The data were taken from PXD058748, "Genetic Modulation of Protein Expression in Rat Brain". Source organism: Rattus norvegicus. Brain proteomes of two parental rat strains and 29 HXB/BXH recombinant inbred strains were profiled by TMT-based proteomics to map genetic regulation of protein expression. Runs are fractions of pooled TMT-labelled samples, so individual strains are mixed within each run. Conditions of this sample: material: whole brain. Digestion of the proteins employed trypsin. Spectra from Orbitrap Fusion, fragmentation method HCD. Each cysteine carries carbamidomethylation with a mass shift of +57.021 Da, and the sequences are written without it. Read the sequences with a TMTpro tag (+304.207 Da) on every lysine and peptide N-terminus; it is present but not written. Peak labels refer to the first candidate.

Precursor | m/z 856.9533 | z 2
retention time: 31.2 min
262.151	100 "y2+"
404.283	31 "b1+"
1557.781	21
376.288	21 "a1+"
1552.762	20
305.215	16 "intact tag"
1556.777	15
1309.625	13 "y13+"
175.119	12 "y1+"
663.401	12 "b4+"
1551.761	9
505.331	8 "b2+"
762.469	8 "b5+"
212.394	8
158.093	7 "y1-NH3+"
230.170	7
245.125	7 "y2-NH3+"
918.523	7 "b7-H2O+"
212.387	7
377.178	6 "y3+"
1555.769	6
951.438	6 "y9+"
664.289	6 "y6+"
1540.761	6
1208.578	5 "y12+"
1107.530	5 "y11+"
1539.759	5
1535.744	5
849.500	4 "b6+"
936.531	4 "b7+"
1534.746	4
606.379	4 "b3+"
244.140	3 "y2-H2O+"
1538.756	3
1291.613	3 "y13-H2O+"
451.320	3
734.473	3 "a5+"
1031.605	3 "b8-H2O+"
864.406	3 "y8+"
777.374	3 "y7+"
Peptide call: VTTGVSSIASEDSR (confidence 99%)
Formula: C64[13C]7H122N18[15N]2O28; Monoisotopic mass: 1711.8913 Da; Matched intensity: 72%; Cleavages seen: 11 of 13; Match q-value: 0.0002; Protein: Teneurin-2 (Tenm2, Q9R1K2); Precursor neutral mass: 1711.892 Da; Residues the ladder does not order: A9-E11